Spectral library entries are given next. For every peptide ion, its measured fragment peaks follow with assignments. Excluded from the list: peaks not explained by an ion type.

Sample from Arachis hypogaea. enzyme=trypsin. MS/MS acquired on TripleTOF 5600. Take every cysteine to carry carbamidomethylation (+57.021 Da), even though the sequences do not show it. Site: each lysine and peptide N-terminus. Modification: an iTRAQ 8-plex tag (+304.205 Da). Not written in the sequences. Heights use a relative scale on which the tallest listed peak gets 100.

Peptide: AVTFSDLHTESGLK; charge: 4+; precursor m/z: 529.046
110.070 33 imm(H)
201.123 3 internal VT
239.112 6 internal HT
251.150 6 internal LH
305.210 13 cleaved tag
348.252 7 a1
350.131 3 internal FSD
376.247 100 b1
447.315 5 a2
451.316 45 y1
475.315 26 b2
558.360 6 b3-18
564.399 3 y2
621.416 5 y3
708.462 4 y4
837.499 3 y5
920.530 2 y6-18
925.482 9 b6
938.546 8 y6
1038.560 3 b7
1075.626 2 y7
1537.820 3 y11
Certainty: confident